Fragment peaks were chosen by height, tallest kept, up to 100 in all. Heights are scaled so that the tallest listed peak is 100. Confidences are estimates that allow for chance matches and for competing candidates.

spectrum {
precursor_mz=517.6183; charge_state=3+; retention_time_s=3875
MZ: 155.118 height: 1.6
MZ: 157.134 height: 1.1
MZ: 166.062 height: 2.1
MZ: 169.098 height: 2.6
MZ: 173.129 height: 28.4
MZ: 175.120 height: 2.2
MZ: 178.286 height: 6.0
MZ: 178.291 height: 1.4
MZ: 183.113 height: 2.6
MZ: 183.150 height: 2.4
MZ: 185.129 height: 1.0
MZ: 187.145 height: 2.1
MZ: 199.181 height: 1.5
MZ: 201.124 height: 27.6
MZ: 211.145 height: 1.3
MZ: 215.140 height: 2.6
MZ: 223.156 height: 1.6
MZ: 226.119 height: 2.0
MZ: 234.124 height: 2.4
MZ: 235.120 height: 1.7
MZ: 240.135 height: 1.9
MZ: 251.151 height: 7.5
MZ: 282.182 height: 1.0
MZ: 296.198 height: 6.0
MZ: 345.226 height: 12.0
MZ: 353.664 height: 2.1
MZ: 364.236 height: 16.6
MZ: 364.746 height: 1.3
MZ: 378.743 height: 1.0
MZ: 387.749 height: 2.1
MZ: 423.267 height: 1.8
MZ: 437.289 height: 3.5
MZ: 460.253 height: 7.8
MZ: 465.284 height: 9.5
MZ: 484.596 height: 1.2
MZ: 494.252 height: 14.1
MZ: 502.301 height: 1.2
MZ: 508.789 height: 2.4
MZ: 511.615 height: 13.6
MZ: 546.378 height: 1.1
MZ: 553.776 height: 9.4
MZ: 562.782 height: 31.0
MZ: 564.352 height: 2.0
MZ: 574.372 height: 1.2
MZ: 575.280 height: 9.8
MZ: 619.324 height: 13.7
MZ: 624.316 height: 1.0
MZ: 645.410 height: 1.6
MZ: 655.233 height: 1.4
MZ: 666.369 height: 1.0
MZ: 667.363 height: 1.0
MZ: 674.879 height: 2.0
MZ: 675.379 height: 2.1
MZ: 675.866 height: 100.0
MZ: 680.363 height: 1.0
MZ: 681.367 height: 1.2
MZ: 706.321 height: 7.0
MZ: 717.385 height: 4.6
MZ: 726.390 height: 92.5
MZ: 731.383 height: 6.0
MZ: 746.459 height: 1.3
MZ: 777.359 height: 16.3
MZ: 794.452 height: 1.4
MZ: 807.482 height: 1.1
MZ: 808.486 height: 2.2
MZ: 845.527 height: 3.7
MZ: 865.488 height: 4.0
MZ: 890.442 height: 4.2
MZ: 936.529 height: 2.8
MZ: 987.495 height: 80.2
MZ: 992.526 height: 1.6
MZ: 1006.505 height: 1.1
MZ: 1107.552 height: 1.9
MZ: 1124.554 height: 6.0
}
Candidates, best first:
1) VTLIHPIAMDDGLR	confident
Intensity explained: 89%
Backbone bonds with an ion: 12 of 13
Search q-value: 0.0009
Protein: Elongation factor Tu (tufA, P0A6N3)
Location: 361-374
Species: Escherichia coli
Neutral mass: 1549.833 Da
Termini: one end was not made by the enzyme
Order taken from the database: G12-L13
Peak assignments: 157.134 int(IA-CO), 173.129 a2, 175.120 y1, 183.113 b2-H2O, 183.150 int(PI-CO), 185.129 int(IA), 187.145 int(TL-CO), 201.124 b2, 211.145 int(PI), 215.140 int(TL), 223.156 int(IH-CO), 235.120 int(HP), 251.151 int(IH), 282.182 int(PIA), 296.198 b3-H2O, 345.226 y3, 353.664 y6^2, 364.236 int(LIH), 378.743 b7-H2O^2, 387.749 b7^2, 423.267 b8^2, 460.253 y4, 465.284 int(TLIH), 484.596 y13^3, 494.252 y9^2, 511.615 p-H2O^3, 553.776 y10-H2O^2, 562.782 y10^2, 564.352 b5, 575.280 y5, 619.324 y11^2, 675.866 y12^2, 706.321 y6, 717.385 y13-H2O^2, 726.390 y13^2, 777.359 y7, 845.527 b8, 890.442 y8, 987.495 y9, 1124.554 y10

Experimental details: Sample origin: Escherichia coli. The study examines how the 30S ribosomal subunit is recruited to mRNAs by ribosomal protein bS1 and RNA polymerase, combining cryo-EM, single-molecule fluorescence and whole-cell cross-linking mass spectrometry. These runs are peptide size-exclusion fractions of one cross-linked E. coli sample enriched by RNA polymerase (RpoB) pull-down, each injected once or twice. Recorded for this sample: fraction: peptide SEC fraction 10. The digesting enzyme was trypsin. Run on Orbitrap Fusion Lumos, fragmented with HCD.